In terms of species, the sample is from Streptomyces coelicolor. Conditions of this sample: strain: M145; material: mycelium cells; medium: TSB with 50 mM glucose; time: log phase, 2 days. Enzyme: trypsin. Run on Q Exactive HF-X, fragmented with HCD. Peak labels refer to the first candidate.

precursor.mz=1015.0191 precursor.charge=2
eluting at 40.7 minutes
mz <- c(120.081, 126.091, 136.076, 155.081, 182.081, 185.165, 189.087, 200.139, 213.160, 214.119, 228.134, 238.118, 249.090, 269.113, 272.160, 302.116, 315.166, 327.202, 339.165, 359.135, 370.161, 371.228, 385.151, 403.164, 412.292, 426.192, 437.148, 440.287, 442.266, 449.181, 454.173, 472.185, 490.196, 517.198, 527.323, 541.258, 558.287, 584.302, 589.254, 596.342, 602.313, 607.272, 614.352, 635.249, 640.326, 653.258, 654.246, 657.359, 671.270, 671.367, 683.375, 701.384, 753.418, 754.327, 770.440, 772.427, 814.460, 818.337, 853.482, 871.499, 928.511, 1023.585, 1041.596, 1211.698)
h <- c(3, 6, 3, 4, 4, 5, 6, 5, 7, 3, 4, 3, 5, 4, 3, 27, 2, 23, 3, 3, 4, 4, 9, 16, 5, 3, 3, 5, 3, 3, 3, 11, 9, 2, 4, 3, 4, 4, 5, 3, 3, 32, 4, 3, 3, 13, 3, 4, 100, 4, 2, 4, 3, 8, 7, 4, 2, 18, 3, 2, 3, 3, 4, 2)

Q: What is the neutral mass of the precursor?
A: The neutral mass is 2028.024 Da, from (m/z − 1.00728) × 2.

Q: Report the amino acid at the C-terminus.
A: Tyrosine, symbol Y.

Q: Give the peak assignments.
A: imm(F) at 120.081, imm(K(ac)-NH3) at 126.091, imm(Y) at 136.076, PG internal at 155.081, y1 at 182.081, a2 at 185.165, TS internal at 189.087, NI-CO internal at 200.139, b2 at 213.160, VN internal at 214.119, NI internal at 228.134, M(ox)T internal at 249.090, y2 at 269.113, TK(ac) internal at 272.160, PGM(ox) internal at 302.116, NIS internal at 315.166, b3 at 327.202, y3 at 370.161, VTK(ac) internal at 371.228, PGM(ox)T internal at 403.164, a4 at 412.292, b4 at 440.287, TK(ac)VA internal at 442.266, PGM(ox)TS internal at 490.196, y4 at 517.198, b5 at 527.323, b6-H2O at 596.342, y6-CH4SO at 607.272, b6 at 614.352, y6-H2O at 653.258, y6 at 671.270, b7 at 671.367, b8-NH3 at 753.418, b8 at 770.440, y7 at 818.337, b9-H2O at 853.482, b10-H2O at 1023.585, b10 at 1041.596, b12 at 1211.698

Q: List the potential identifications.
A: IVNISSGVTK(ac)VAFPGM(ox)TSY (98%)